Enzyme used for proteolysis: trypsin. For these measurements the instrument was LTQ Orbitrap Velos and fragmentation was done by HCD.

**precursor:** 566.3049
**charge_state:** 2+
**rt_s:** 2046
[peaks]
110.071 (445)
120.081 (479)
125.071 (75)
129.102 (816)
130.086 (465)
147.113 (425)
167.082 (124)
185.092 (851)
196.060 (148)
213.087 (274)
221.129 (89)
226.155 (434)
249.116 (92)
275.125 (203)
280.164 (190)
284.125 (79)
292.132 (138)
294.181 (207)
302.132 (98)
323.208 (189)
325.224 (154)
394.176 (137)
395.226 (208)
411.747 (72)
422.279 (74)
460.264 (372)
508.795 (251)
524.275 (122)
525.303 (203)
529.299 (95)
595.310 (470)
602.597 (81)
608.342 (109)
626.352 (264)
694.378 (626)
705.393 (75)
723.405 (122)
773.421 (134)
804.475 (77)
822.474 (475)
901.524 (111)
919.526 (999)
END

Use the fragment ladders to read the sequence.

Precursor at m/z 566.3049 and 2+, hence neutral mass 1130.595 Da.

y series from the C-terminal end, starting value H2O + H+ (19.018):
y1 147.113: +128.095 = K
y2 294.181: +147.068 = F
y3 395.226: +101.045 = T
y4 524.275: +129.049 = E
y5 595.310: +71.035 = A
y6 694.378: +99.068 = V
y7 822.474: +128.096 = K
y8 919.526: +97.052 = P
From the last y ion to the intact peptide (MH+): 212.08 = a gap (could be D + P, in either order)

Reading the b ions from the N-terminus, with a proton (1.007) as the start:
b2 213.087: +212.080 = a gap (could be D + P, in either order)
b 608.342: +395.255 = a stretch that the mass alone does not identify

Reading, N- to C-terminus: [gap 212.080]PKVAETFK (unresolved stretches are given as masses).

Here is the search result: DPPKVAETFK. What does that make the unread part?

212.080 = DP (calculated 212.080)
Calculated mass 1130.597 Da; observed 1130.595 Da.

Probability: 99%
What each peak is:
F immonium: 120.08
y(1)-18: 129.10
y(1)-17: 130.09
y(1): 147.11
a(2): 185.09
b(2): 213.09
int(PK): 226.16
b(3)-18: 292.13
y(2): 294.18
int(PPK): 323.21
int(PKV): 325.22
y(3): 395.23
int(PPKV): 422.28
y(8)^2+: 460.26
y(9)^2+: 508.80
y(4): 524.28
int(PKVAE): 525.30
y(5): 595.31
b(6): 608.34
int(PKVAET): 626.35
y(6): 694.38
y(7): 822.47
y(8)-18: 901.52
y(8): 919.53